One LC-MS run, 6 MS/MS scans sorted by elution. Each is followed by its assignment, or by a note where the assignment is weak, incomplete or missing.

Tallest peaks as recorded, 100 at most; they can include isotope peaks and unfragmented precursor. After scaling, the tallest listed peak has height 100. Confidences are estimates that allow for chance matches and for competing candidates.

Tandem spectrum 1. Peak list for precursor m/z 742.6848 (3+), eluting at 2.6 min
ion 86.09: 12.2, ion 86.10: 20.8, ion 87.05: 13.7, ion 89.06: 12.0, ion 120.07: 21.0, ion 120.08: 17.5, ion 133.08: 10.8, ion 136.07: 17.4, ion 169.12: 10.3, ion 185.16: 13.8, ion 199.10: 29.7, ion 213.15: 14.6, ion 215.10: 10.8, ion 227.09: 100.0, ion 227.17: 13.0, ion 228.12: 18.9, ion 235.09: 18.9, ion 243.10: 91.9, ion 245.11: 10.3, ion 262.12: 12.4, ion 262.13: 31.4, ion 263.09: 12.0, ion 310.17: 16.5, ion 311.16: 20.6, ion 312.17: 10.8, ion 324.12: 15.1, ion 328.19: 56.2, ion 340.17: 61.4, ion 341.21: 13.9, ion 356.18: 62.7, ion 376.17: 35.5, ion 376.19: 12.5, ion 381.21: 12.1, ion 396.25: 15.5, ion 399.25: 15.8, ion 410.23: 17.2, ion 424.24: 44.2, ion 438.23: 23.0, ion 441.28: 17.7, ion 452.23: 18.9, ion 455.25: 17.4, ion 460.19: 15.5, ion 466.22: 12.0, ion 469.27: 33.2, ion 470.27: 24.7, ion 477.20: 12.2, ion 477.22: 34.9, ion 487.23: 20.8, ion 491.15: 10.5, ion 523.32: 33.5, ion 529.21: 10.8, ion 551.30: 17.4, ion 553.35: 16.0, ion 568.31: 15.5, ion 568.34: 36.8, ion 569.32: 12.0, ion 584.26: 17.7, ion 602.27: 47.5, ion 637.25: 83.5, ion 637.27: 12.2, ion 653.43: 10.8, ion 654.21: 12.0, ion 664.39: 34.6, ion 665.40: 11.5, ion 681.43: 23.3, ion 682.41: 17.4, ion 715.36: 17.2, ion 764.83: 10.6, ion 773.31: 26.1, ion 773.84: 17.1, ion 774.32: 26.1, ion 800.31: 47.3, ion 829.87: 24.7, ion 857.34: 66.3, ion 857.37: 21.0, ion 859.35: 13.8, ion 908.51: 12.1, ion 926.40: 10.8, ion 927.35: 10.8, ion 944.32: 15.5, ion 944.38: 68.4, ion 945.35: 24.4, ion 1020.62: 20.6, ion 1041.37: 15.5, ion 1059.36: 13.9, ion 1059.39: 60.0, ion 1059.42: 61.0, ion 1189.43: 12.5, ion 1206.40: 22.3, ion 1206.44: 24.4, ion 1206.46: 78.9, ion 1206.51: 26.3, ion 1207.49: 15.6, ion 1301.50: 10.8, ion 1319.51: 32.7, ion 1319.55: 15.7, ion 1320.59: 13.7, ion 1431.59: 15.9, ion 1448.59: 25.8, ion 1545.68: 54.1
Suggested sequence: GANLIVLPELFDSGYC[+57.0215]TNDK
Probability correct: 0.99
Peaks accounted for:
- y10, 1206.46
- y8, 944.38
- y7, 857.34
- y9, 1059.42
- y13, 1545.68
- y6, 800.31
- b6, 568.34
- b7-17, 664.39
- b5, 469.27
- y2, 262.13
- y13^2+, 773.31
- y12, 1448.59
- y14^2+, 829.87
- b7, 681.43
- imm L/I, 86.10
- b10, 1020.62
- a5, 441.28
- imm Y, 136.07
- y12-17, 1431.59
- y11, 1319.55
- int NLI, 341.21
- y10-17, 1189.43
- y5, 637.27
- b7-17 isotope, 665.40
- a7, 653.43
- y8-17, 927.35
- y13-17^2+, 764.83

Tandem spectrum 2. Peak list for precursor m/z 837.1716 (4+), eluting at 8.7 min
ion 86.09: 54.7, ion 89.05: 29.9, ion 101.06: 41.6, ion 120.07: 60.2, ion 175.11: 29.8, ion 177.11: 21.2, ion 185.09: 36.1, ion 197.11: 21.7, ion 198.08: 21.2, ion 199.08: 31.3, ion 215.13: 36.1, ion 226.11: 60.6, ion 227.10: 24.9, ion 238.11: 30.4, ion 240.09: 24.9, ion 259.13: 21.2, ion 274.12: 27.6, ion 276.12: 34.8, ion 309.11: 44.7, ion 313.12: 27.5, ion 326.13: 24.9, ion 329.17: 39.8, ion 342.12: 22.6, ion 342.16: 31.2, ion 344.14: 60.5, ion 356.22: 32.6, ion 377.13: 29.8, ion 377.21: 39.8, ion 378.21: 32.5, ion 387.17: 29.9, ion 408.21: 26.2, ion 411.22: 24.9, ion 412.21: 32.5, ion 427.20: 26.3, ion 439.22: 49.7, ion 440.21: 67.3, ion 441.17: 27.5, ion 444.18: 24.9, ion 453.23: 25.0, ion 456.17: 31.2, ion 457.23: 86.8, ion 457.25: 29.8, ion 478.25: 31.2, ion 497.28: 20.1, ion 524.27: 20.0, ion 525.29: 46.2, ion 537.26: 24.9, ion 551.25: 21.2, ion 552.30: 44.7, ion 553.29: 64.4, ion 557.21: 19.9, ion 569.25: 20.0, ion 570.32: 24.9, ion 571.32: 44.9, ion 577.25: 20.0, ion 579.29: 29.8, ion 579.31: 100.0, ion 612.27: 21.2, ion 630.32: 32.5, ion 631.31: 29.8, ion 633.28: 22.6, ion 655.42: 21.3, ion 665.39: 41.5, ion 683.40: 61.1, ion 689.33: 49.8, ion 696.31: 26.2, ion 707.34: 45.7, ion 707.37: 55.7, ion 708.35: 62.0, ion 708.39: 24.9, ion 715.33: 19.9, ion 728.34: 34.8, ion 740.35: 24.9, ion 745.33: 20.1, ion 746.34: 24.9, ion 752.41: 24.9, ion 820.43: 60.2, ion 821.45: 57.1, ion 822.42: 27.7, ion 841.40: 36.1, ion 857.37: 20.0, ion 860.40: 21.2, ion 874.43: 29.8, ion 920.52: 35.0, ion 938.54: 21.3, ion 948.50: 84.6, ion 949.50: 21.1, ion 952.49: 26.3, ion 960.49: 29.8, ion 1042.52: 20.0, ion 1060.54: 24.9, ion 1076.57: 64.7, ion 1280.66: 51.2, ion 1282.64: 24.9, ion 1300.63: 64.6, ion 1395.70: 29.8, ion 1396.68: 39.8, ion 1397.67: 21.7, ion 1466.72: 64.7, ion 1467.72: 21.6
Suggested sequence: QSQIILPASLFNDPQLNADGFQQLQTTTTR
Probability correct: 0.90
Peaks accounted for:
- y5, 579.31
- y8, 948.50
- b4-17, 440.21
- y9, 1076.57
- y13, 1466.72
- b5-17, 553.29
- b6, 683.40
- y6, 707.37
- imm L/I, 86.09
- y11, 1280.66
- y12-18^2+, 689.33
- b4-18, 439.22
- b6-18, 665.39
- b9-18, 920.52
- y12, 1395.70
- b5, 570.32
- y13 isotope, 1467.72
- b9, 938.54
- y8 isotope, 949.50

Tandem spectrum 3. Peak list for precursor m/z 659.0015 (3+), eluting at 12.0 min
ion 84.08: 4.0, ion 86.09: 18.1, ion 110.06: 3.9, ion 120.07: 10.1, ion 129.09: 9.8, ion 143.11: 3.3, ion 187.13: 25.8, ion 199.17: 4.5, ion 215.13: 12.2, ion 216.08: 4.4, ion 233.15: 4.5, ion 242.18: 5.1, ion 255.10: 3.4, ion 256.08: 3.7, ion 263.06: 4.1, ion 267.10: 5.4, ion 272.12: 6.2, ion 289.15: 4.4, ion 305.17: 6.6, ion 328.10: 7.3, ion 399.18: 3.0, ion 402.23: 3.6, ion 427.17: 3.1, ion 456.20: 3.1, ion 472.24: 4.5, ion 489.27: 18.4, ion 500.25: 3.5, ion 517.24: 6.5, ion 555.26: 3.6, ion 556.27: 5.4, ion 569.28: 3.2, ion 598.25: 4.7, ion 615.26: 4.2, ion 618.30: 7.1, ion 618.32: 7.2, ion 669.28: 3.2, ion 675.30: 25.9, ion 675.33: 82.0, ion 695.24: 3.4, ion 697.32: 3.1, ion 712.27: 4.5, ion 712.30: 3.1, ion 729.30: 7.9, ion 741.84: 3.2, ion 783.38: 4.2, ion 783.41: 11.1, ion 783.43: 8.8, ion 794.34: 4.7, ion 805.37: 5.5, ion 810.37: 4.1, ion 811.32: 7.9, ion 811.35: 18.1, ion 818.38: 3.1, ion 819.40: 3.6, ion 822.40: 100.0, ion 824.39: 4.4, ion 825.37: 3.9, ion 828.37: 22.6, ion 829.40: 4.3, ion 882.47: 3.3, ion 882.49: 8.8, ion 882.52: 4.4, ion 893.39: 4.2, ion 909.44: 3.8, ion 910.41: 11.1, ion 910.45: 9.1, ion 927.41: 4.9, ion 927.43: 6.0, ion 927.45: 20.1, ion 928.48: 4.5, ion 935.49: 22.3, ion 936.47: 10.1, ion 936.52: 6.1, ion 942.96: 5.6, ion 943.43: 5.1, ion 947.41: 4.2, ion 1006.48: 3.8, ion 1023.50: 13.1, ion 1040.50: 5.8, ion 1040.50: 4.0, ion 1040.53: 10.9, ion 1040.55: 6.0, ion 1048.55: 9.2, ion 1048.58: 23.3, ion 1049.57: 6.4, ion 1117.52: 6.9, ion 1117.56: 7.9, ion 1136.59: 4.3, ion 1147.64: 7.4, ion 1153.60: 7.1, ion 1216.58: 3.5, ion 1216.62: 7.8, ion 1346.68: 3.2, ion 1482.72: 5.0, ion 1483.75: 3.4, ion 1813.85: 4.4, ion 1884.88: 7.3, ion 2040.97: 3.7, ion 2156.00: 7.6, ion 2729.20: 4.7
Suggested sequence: NTGNIDNVVLIFGESLNR
Probability correct: 0.99
Peaks accounted for:
- y7, 822.40
- y6, 675.33
- y9, 1048.58
- b8, 828.37
- y8, 935.49
- b9, 927.45
- y4, 489.27
- imm L/I, 86.09
- b8-17, 811.35
- b10-17, 1023.50
- b9-17, 910.41
- b10, 1040.53
- b7, 729.30
- y10, 1147.64
- y5, 618.32
- b11, 1153.60
- y7-17, 805.37
- b6-17, 598.25
- y4-17, 472.24
- y2, 289.15
- b11-17, 1136.59
- b6, 615.26
- b8-18, 810.37
- b9-18, 909.44
- b5, 500.25
- b7-17, 712.30

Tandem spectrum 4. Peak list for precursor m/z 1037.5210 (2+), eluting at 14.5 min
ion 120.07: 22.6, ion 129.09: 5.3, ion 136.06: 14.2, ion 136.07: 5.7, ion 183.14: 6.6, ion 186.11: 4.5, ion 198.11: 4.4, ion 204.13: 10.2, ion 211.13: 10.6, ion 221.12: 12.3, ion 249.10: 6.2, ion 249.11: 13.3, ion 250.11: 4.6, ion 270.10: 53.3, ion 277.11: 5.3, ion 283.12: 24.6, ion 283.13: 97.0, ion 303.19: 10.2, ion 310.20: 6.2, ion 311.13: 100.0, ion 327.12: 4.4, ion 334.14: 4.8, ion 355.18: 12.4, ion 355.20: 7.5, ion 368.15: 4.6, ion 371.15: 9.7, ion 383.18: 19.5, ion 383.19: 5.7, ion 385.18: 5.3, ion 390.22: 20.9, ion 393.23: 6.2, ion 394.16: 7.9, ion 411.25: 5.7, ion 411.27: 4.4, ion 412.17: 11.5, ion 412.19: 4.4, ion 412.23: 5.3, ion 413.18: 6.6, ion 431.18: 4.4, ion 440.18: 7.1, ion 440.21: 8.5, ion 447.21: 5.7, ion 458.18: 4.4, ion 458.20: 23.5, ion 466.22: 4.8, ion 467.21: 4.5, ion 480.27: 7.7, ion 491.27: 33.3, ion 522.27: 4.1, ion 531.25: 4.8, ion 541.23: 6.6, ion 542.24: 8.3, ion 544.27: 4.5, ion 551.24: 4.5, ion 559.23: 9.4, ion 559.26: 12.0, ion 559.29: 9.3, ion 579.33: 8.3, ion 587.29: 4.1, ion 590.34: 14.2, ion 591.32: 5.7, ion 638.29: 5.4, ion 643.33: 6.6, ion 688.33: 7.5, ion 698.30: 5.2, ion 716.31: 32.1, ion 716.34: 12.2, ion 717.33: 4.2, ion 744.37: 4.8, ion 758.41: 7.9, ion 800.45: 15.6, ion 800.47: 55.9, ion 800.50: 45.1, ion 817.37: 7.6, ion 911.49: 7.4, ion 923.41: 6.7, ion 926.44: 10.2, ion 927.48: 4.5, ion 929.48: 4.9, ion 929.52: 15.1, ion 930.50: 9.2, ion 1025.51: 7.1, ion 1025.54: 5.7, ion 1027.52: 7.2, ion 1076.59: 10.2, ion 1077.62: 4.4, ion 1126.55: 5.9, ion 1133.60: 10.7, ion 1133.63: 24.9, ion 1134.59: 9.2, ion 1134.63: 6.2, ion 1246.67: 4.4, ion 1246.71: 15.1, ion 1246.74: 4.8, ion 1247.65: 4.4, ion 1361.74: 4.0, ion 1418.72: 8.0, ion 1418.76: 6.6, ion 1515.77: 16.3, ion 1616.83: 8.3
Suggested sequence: FYFTPGDLGFEPIVTSVGK
Probability correct: 0.90
Peaks accounted for:
- y8, 800.50
- y11, 1133.63
- y12, 1246.71
- b4, 559.26
- b3-18, 440.21
- y15^2+, 758.41
- y14, 1418.76
- y11 isotope, 1134.63
- imm Y, 136.07
- y13, 1361.74

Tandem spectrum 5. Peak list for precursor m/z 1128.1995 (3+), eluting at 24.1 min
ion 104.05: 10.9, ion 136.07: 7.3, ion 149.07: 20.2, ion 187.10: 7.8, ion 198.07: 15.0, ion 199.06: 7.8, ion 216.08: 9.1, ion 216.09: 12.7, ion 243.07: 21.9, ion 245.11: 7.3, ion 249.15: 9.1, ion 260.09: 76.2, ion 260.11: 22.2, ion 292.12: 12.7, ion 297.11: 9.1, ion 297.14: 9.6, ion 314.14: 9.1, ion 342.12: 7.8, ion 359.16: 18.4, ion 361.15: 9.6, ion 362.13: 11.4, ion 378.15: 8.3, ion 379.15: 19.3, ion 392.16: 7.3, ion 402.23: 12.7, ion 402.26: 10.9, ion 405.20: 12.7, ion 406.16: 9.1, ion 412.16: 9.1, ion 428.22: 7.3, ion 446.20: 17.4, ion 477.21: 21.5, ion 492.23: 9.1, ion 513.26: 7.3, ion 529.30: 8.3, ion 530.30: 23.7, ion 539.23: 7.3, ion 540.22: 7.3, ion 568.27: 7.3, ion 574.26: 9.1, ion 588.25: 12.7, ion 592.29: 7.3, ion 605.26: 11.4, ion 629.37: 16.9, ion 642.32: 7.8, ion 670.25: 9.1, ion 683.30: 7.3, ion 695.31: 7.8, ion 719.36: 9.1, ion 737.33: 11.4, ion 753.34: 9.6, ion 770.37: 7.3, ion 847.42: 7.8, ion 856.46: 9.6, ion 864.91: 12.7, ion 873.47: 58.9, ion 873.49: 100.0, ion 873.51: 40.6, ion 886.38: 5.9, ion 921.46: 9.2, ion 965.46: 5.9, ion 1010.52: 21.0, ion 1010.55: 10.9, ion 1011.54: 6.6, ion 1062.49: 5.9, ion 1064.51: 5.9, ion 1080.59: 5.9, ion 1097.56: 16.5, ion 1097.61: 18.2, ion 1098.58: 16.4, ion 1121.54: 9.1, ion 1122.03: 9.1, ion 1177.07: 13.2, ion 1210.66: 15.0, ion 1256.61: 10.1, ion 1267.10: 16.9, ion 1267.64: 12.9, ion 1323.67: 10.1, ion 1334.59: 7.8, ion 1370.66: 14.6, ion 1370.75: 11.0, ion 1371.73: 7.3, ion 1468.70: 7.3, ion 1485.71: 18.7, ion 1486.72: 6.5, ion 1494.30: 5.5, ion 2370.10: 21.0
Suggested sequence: MQVSQYLYKNAQSIWGDC[+57.0215]ISHPFVQGIGR
Probability correct: 0.80
Runners-up: MQVSQYLYQNAQSIWGDC[+57.0215]ISHPFVQGIGR - 0.10
Peaks accounted for (best match):
- y8, 873.49
- y5, 530.30
- b2, 260.11
- y13, 1485.71
- b4, 446.20
- y6, 629.37
- y22^2+, 1267.10
- y11, 1210.66
- y21-17^2+, 1177.07
- y15^2+, 864.91
- b6, 737.33
- y9, 1010.55
- y23^2+, 1323.67
- int C[+57.0215]IS, 361.15
- y8-17, 856.46
- y16^2+, 921.46
- b12-17^2+, 719.36
- y20^2+ isotope, 1122.03
- b5, 574.26
- y20^2+, 1121.54
- int QYLY, 568.27
- y13-17, 1468.70
- y13 isotope, 1486.72
- y19^2+, 1064.51

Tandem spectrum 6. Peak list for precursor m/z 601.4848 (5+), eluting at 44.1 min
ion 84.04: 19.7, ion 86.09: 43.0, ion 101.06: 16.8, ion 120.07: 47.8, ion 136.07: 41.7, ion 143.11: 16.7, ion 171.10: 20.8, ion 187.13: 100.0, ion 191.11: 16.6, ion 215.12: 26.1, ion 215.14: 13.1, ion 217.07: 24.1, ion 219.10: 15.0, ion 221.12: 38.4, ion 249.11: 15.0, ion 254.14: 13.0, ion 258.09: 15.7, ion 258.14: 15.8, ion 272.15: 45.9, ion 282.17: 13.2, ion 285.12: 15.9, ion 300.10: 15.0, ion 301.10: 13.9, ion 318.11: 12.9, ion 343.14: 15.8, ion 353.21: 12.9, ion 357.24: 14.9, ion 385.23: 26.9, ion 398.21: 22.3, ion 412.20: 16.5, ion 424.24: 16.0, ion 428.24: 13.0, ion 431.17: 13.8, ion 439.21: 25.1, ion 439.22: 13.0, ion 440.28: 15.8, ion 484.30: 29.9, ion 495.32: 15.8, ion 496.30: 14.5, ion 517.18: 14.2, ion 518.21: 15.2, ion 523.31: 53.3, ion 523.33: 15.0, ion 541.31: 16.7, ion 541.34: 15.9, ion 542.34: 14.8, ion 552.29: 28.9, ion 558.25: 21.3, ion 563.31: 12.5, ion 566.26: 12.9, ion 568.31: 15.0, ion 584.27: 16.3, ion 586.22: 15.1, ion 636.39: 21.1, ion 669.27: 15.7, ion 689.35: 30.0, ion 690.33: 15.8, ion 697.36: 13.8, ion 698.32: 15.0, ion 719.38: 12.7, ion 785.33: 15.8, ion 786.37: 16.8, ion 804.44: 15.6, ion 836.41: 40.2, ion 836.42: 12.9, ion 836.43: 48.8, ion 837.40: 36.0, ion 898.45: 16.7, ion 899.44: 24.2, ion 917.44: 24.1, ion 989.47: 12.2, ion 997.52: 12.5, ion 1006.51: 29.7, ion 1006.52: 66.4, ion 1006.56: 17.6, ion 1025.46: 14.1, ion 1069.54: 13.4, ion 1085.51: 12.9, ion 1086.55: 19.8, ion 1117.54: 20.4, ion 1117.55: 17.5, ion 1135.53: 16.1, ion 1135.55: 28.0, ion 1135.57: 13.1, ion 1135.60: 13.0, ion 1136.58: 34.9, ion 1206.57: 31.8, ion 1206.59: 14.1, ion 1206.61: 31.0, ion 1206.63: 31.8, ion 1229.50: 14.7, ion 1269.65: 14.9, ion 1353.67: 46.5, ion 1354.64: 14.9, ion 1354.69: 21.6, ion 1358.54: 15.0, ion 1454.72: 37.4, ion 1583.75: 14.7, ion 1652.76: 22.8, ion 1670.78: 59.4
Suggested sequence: TIGLVGLGDQDTYSETFAEGIFHIYEK
Probability correct: 0.99
Peaks accounted for:
- y8, 1006.52
- y14, 1670.78
- y6, 836.43
- y11, 1353.67
- imm L/I, 86.09
- y12, 1454.72
- y10, 1206.61
- y5, 689.35
- b5, 484.30
- y4, 552.29
- y15^2+, 917.44
- y14-18, 1652.76
- b7-18, 636.39
- y9-18, 1117.55
- b6, 541.34
- b6-18, 523.33
- y13, 1583.75
- y17^2+, 1025.46
- b11, 1069.54
- b2, 215.14
- y9, 1135.57
- y3, 439.22

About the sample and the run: Sample conditions: organism: Helicobacter pylori. Enzyme used for proteolysis: trypsin.